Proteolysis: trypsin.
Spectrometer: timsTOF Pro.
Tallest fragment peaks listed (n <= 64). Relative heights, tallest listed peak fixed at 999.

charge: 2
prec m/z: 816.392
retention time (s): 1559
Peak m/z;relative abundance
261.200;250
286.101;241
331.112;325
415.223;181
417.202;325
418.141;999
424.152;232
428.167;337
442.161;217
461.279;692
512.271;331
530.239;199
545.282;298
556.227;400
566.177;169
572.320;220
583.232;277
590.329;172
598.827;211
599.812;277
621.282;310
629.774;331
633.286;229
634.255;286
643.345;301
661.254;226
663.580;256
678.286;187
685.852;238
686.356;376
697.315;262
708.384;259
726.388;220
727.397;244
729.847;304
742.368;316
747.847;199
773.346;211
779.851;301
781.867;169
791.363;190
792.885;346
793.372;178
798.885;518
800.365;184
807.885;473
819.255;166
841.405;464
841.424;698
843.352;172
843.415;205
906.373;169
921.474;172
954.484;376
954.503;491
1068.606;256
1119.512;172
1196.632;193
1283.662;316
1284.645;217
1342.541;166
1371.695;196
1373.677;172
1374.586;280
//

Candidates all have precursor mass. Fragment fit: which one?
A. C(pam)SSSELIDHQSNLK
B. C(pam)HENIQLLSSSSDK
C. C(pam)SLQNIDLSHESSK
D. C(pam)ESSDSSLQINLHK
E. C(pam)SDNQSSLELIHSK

Selected: A, C(pam)SSSELIDHQSNLK. Matched ions (b and y): 12 for A, 0 for B, 1 for C, 0 for D and 2 for E.

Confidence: 0.99
Matched peaks: 331.112 (b3-H2O), 417.202 (int(SSEL)), 418.141 (b4-H2O), 461.279 (y4), 598.827 (y10²⁺), 629.774 (b11²⁺), 678.286 (b6), 685.852 (y12²⁺), 686.356 (y12²⁺ isotope), 708.384 (y6-H2O), 726.388 (y6), 773.346 (b7-H2O), 791.363 (b7), 807.885 (precursor-NH3²⁺), 841.424 (y7), 906.373 (b8), 954.503 (y8), 1196.632 (y10), 1283.662 (y11)